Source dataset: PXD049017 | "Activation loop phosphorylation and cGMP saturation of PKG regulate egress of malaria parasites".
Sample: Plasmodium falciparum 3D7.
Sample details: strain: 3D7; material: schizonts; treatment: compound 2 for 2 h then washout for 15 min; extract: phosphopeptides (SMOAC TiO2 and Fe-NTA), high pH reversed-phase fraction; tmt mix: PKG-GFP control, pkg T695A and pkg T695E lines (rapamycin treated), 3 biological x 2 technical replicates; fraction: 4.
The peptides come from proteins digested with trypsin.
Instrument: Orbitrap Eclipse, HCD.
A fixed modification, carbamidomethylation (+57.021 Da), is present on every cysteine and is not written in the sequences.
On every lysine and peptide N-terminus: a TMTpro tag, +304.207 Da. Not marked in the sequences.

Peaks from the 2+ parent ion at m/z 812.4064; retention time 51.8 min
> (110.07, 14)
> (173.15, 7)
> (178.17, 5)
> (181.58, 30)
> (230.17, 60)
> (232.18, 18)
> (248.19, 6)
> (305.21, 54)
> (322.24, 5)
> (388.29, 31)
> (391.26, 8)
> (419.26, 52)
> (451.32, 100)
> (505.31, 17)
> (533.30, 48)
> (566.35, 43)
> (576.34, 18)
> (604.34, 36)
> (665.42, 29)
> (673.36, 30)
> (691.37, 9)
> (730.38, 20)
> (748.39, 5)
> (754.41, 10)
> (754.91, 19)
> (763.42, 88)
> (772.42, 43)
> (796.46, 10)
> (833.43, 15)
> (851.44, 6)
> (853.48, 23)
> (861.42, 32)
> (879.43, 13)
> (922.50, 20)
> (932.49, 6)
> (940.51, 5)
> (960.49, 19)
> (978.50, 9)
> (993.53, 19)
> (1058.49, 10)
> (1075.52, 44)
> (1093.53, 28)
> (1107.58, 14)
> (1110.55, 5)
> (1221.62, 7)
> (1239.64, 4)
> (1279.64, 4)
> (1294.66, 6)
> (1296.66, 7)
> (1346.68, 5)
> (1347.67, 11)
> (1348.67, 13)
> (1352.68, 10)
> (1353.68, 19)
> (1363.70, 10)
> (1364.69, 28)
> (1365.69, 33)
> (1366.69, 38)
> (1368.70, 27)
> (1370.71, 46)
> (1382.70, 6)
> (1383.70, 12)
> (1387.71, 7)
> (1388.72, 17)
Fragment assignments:
| m/z | ion |
|---|---|
| 451.32 | y1 +K |
| 566.35 | y2 +D |
| 665.42 | y3 +V |
| 796.46 | y4 +M |
| 853.48 | y5 +G |
| 419.26 | b1 +N |
| 533.30 | b2 +N |
| 604.34 | b3 +A |
| 922.50 | y6-H3PO4 |
| 993.53 | y7-H3PO4 |
| 1107.58 | y8-H3PO4 |
| 673.36 | b4-H3PO4 |
| 730.38 | b5-H3PO4 |
| 861.42 | b6-H3PO4 |
| 960.49 | b7-H3PO4 |
| 1075.52 | b8-H3PO4 |
| 391.26 | a1 |
| 505.31 | a2 |
| 576.34 | a3 |
| 763.42 | prec-H3PO4++ |
| 305.21 | whole tag |
Potential peptides:
1. NNAS(+79.97)GMVDK, probability 0.99
Modified residues: phosphorylation on S4; Formula: C52[13C]14H113N14[15N]4O24PS; Theoretical neutral mass: 1622.7985 Da; Error: -0.1 ppm; Cleavages seen: 8 of 8; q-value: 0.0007; Taxon: Plasmodium falciparum; Observed mass: 1622.798 Da